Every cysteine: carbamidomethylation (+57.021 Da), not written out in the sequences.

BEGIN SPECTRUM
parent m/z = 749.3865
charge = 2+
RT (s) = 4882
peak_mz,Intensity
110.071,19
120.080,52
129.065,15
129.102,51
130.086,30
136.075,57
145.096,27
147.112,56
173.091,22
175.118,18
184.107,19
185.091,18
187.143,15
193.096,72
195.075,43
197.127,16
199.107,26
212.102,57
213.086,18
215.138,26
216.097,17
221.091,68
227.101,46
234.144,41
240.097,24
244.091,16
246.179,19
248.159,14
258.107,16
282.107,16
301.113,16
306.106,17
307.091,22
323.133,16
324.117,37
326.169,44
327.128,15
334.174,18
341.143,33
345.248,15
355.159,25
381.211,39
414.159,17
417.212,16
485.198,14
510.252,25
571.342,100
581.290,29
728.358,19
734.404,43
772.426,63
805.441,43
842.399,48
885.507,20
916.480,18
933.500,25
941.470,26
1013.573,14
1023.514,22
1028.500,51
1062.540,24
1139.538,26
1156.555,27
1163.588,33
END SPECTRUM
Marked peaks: 175.118 y1, 772.426 y8, 885.507 y9, 1013.573 y10, 185.091 b2, 414.159 b5, 485.198 b6
Rank 1: [Acetyl]-AAGDGAQLPATVAASR (prob. 0.90) or GYLTEQAYPEVVK at M+1 (prob. 0.05)
More than one sequence is compatible with the scan.
Modified residues: acetylation on the N-terminus
Formula: C62H104N20O23
Mass error: +0.1 ppm
Share of listed intensity explained: 9%
Bonds covered: 6 of 15
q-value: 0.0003
From protein: Leucine-rich repeats and calponin homology (CH) domain containing 4 (lrch4, A0A671UMY0)
Measured neutral mass: 1496.758 Da
Looks chimeric with: NPEQSVNFAEFSK/2 at m/z 748.85, with 147.112 y1, 212.102 b2, 234.144 y2, 341.143 b3, 381.211 y3, 510.252 y4, 581.290 y5, 728.358 y6, 842.399 y7, 941.470 y8, 1028.500 y9, 1156.555 y10

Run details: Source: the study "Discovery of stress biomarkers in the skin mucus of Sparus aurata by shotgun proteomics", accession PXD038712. Species of origin: Sparus aurata. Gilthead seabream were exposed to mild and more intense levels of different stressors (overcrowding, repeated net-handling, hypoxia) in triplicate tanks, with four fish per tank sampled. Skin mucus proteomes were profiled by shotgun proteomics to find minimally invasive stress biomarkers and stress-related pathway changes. Sample details: material: skin mucus; treatment: repeated net-handling. The enzyme used for digestion was trypsin. The instrument used was Q Exactive.